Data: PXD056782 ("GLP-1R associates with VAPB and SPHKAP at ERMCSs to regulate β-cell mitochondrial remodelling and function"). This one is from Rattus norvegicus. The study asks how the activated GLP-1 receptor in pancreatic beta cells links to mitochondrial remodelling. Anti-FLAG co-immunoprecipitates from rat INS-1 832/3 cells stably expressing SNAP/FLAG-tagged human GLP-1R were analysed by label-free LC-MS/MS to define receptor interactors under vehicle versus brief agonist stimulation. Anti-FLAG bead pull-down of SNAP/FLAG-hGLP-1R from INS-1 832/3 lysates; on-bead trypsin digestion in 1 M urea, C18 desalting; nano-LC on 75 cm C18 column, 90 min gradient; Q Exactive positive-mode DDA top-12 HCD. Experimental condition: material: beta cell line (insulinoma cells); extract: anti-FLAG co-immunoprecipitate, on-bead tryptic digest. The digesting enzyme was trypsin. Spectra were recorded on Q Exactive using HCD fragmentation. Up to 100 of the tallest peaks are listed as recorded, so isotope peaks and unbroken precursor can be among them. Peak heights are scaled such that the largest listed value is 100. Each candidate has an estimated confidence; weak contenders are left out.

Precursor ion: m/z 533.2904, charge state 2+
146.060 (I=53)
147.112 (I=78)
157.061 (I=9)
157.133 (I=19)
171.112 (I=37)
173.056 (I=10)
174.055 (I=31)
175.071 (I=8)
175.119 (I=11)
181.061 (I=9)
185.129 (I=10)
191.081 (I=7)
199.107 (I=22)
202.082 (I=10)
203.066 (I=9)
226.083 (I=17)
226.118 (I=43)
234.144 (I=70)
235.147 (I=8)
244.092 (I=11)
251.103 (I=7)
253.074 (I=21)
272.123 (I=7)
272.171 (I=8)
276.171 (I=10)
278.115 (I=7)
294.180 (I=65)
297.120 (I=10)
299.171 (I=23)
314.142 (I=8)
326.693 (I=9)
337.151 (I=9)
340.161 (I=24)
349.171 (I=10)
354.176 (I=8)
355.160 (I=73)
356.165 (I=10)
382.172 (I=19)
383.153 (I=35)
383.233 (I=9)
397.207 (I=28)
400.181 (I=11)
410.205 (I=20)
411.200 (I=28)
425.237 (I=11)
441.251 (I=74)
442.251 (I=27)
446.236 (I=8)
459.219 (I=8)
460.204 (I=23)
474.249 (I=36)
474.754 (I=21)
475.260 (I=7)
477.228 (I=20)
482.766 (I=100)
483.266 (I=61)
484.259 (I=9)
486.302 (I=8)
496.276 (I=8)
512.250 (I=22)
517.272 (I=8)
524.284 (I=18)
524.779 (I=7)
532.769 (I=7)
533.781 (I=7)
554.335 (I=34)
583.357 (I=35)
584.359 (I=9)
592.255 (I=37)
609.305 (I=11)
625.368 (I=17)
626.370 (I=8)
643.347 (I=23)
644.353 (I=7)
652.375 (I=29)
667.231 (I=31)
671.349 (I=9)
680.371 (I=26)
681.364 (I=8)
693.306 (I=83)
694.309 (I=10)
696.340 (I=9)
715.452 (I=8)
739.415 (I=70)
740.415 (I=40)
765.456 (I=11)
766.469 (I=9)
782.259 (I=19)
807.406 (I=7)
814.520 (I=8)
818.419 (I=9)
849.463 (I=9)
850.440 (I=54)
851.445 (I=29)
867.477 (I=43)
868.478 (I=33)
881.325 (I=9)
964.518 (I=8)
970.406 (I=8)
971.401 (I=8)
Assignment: TPQNAIFFK
Confidence: 99%
Modifications: none | Formula: C51H76N12O13 | Monoisotopic mass: 1064.5655 Da | Backbone bonds with an ion: 8 of 8 | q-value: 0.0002 | Source protein: Wnt inhibitory factor 1 (Wif1, Q6IN38) | Stretches of unproven order: none
Annotated peaks:
m/z 147.112: y1
m/z 171.112: a2
m/z 199.107: b2
m/z 276.171: y2-H2O
m/z 294.180: y2
m/z 299.171: a3
m/z 340.161: int(PQN)
m/z 411.200: int(PQNA)
m/z 441.251: y3
m/z 442.251: y3 iso1
m/z 446.236: int(NAIF)
m/z 474.249: y8-NH3 2+
m/z 474.754: y8-NH3 2+ iso1
m/z 475.260: y8-NH3 2+ iso2
m/z 482.766: y8 2+
m/z 483.266: y8 2+ iso1
m/z 512.250: b5
m/z 524.284: prec-H2O 2+
m/z 554.335: y4
m/z 625.368: y5
m/z 626.370: y5 iso1
m/z 671.349: int(PQNAIF)
m/z 739.415: y6
m/z 740.415: y6 iso1
m/z 850.440: y7-NH3
m/z 851.445: y7-NH3 iso1
m/z 867.477: y7
m/z 868.478: y7 iso1
m/z 964.518: y8